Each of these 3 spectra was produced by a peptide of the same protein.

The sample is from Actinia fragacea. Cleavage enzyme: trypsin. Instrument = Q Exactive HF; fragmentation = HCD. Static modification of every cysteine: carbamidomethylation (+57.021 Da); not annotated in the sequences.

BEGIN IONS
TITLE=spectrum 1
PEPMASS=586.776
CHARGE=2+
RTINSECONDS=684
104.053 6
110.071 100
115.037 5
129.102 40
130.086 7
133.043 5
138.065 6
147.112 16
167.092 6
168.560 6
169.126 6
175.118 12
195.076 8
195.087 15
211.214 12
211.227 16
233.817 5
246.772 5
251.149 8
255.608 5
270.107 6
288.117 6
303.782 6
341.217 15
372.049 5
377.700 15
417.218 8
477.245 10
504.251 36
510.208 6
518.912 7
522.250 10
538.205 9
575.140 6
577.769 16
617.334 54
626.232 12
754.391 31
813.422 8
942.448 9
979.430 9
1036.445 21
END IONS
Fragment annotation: {"y1": 175.118, "y3": 417.218, "y4": 504.251, "y5": 617.334, "y6": 754.391, "y6++": 377.700, "y8": 942.448, "y9++": 522.250, "b3": 288.117, "b3-H2O": 270.107, "b5-H2O": 538.205, "precursor-H2O++": 577.769, "int(HL)": 251.149, "imm(M)": 104.053, "imm(H)": 110.071}
Match: ETGMHLSQNR (secure)

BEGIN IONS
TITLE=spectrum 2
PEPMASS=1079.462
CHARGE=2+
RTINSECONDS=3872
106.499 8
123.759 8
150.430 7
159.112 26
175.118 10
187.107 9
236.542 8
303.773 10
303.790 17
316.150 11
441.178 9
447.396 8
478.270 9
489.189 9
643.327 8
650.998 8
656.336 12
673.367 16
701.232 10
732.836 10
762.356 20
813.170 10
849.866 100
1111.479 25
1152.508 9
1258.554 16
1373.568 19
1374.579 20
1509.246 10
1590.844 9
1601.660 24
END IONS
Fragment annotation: {"y1": 175.118, "y6": 762.356, "y9": 1111.479, "y10": 1258.554, "y11": 1373.568, "y13": 1601.660, "y14++": 849.866, "b2": 187.107, "b3": 316.150, "a2": 159.112, "int(PPMD)": 441.178, "y11 isotope": 1374.579}
Match: SVESGPPMDFSFDSEELER (secure)

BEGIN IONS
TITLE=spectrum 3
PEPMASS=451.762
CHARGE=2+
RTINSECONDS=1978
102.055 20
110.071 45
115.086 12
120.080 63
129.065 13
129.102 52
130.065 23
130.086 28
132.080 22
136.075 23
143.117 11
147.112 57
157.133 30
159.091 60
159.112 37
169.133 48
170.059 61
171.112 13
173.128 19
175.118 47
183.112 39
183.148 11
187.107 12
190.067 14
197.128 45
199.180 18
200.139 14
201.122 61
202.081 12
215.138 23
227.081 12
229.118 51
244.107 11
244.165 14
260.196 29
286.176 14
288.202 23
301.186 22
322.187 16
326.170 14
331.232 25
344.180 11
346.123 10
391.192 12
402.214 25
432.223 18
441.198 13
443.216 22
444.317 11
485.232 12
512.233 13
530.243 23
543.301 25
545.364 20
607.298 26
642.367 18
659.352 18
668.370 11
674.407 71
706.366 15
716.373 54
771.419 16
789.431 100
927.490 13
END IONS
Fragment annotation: {"y1": 147.112, "y2": 260.196, "y3": 331.232, "y4": 444.317, "y5": 545.364, "y6": 674.407, "y7": 789.431, "b2": 229.118, "y1-H2O": 129.102, "y1-NH3": 130.086, "y7-H2O": 771.419, "b4-H2O": 441.198, "a2": 201.122, "int(TLA)": 286.176, "int(ETL-H2O)": 326.170, "int(ETL)": 344.180, "int(DET)": 346.123, "imm(E)": 102.055}
Match: LDETLAIK (secure)

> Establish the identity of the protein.
GRIP and coiled-coil domain-containing protein 2-like (LOC116301995, A0A6P8IJG5, Actinia tenebrosa).